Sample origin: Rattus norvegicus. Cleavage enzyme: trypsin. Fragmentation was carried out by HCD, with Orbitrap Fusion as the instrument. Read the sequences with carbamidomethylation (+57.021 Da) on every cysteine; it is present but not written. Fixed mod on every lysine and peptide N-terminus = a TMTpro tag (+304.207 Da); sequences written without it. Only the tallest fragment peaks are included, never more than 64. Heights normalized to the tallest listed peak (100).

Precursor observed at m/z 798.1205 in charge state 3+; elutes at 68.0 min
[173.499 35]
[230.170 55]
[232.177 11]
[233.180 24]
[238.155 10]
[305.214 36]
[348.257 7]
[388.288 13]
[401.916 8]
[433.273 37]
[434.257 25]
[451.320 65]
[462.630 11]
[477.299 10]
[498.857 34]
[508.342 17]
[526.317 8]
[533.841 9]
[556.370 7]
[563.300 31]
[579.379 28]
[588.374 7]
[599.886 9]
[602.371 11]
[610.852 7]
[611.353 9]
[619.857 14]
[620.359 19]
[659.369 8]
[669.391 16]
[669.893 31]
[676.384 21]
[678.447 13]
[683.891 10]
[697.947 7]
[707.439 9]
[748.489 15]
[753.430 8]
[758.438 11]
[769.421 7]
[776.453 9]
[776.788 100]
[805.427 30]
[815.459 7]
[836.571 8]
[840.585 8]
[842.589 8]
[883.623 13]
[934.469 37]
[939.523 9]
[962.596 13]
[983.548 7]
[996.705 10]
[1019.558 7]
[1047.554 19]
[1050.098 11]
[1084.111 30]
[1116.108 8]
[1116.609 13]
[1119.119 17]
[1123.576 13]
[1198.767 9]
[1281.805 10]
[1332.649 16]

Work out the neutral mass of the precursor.
2391.340 Da; that is (m/z − 1.00728) times 3.

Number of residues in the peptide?
The peptide has 12 residues.

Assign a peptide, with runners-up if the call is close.
EELEELM(+15.99)SDIKK (confidence 99%)

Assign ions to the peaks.
whole tag (305.214) | b(1) (434.257) | y(1) (451.320) | y(3)^2 (498.857) | y(4)^2 (556.370) | b(2) (563.300) | y(5)^2 (599.886) | b(3) (676.384) | precursor-CH4SO^3 (776.788) | b(4) (805.427) | y(2) (883.623) | b(5) (934.469) | y(3) (996.705) | a(6) (1019.558) | b(6) (1047.554) | y(5) (1198.767) | y(6)-CH4SO (1281.805) | b(9)-CH4SO (1332.649)

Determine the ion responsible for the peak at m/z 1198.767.
m/z 1198.767 corresponds to y(5), i.e. the last 5 residues (SDIKK), charge 1+.

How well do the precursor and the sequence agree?
Taking 798.1202 as the calculated m/z, the error equals +0.3 ppm.